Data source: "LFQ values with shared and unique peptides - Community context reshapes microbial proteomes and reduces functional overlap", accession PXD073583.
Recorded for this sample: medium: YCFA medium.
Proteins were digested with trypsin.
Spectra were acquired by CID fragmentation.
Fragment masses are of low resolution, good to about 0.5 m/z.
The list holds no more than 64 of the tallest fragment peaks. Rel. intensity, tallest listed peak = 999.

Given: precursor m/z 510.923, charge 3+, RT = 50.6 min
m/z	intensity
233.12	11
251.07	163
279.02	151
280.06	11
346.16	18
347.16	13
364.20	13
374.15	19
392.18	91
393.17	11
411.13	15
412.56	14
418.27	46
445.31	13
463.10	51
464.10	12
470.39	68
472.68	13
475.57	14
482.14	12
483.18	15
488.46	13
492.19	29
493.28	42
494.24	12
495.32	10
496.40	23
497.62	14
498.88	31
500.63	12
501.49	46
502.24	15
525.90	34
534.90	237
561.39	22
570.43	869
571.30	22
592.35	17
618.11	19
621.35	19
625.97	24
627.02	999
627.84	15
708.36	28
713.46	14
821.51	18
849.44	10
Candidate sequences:
  DYLAEDGIHLTQR [very strong, 99%]
Mods: none
Explained intensity: 84%
Source protein: GDSL-like Lipase/Acylhydrolase (SAMN02745229_02877, A0A1M6A4P7)
Location: 308-320
Neutral mass: 1529.747 Da
Peak identities: 251.07 a2, 279.02 b2, 392.18 b3, 393.17 b3 13C, 418.27 y11³⁺, 463.10 b4, 464.10 b4 13C, 470.39 y8²⁺, 498.88 b9-H2O²⁺, 525.90 y9-H2O²⁺, 534.90 y9²⁺, 561.39 y10-H2O²⁺, 570.43 y10²⁺, 627.02 y11²⁺, 708.36 y12²⁺